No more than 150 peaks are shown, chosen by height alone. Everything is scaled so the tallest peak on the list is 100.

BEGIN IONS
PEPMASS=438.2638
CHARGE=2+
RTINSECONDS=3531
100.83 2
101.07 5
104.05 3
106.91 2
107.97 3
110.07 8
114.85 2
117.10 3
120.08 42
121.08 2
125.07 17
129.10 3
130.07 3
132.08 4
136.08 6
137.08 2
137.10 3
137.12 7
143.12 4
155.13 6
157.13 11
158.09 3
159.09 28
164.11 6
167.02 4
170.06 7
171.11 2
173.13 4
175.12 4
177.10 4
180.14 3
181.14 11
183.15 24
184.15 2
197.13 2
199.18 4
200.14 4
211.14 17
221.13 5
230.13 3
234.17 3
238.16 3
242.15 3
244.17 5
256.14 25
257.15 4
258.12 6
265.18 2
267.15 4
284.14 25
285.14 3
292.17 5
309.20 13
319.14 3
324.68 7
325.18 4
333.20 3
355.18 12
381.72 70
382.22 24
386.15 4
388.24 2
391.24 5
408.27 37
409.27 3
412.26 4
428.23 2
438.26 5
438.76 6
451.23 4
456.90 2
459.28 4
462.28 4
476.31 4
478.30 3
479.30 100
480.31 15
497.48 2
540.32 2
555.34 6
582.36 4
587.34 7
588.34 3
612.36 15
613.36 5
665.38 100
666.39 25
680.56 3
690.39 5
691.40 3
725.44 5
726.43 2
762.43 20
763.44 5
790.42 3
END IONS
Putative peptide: LPWAVAGR[+6.0201]
Conf.: confident
Next best: none in contention
Modified residues: a heavy SILAC label on R8
Calculated mass: 874.5121 Da
Intensity explained: 68%
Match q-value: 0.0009
Source protein: Saccharopine dehydrogenase-like oxidoreductase (SCCPDH, Q8NBX0)
Residues: 40-47
Stretches of unproven order: none
Annotation: y6+ = 665.38; y5+ = 479.30; y7++ = 381.72; y4+ = 408.27; Imm-W = 159.09; y6+ isotope = 666.39; int PW = 284.14; int PW-CO = 256.14; a2+ = 183.15; y7++ isotope = 382.22; y7+ = 762.43; b2+ = 211.14; y5+ isotope = 480.31; y3+ = 309.20; int PWA = 355.18; y1+ = 181.14; y6-NH3++ = 324.68; y1-NH3+ = 164.11; int WA = 258.12; y3-NH3+ = 292.17; y7+ isotope = 763.44; y4-NH3+ = 391.24; y2-NH3+ = 221.13; prec++ = 438.26; int AV-CO = 143.12; int PW-CO isotope = 257.15; y6-NH3++ isotope = 325.18; y2+ = 238.16; y4+ isotope = 409.27; int AVA = 242.15; y6++ = 333.20; int PW isotope = 285.14; int WA-CO = 230.13; int WAVA = 428.23; int AV = 171.11; a2+ isotope = 184.15

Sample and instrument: Organism of origin: Homo sapiens. Quantitative proteomic characterization of stomach (gastric) cancer cell lines using a SILAC-labelled reference proteome as an internal standard. Several gastric cancer cell lines (SNU-1, SNU-5, SNU-16, MKN-45, MKN-74) were analysed with replicates and peptide fractionation. The sample: strain: SNU-1; material: cells; health: stomach cancer; fraction: fraction 7. enzyme=trypsin. Acquisition: HCD on Q Exactive.